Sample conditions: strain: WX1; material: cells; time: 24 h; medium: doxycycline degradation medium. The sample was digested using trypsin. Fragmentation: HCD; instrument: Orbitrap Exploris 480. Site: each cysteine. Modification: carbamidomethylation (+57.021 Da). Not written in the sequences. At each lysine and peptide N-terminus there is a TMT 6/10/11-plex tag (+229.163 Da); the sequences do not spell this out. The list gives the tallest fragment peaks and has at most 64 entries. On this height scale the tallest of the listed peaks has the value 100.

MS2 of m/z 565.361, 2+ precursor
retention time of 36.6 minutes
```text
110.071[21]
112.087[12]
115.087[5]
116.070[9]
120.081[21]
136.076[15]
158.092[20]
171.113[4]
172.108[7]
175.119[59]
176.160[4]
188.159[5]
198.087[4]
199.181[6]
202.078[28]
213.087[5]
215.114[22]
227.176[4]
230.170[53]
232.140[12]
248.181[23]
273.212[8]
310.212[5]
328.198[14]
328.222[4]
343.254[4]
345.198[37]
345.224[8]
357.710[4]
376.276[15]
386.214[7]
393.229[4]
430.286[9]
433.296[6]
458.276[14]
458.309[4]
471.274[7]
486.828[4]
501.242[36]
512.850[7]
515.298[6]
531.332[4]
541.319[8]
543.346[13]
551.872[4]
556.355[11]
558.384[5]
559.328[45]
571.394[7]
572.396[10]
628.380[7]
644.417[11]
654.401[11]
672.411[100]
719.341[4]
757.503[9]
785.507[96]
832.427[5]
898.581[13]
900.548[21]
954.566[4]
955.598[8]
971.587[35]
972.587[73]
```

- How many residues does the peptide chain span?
  Length: 8 residues.

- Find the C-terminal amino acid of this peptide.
  It is arginine (R).

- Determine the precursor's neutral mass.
  It comes to 1128.707 Da, via (m/z − 1.00728) × 2.

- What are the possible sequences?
  1. DLTLIIGR - very strong

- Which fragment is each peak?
  * 112.087 = imm R-NH3
* 158.092 = y1-NH3
* 171.113 = int(IG)
* 175.119 = y1
* 199.181 = int(LI-CO)
* 215.114 = y2-NH3
* 227.176 = int(LI)
* 230.170 = cleaved tag
* 232.140 = y2
* 310.212 = int(LTL-H2O)
* 328.198 = y3-NH3
* 328.222 = int(LTL)
* 345.198 = b1
* 345.224 = y3
* 430.286 = a2
* 458.276 = b2
* 458.309 = y4
* 531.332 = a3
* 541.319 = b3-H2O
* 556.355 = precursor-H2O 2+
* 559.328 = b3
* 571.394 = y5
* 644.417 = a4
* 654.401 = b4-H2O
* 672.411 = b4
* 898.581 = b6
* 955.598 = b7

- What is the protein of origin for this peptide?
  Phosphoglucosamine mutase (AOB46_14050, A0A0N0ZUZ3, Chryseobacterium indologenes), residues 46 to 53; it is shared, with other genes numbering 1.

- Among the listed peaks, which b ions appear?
  b1, b2, b3, b4, b6 and b7.

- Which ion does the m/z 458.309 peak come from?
  Ion: y4. m/z: 458.309. Corresponds to the last 4 residues (IIGR), charge 1+.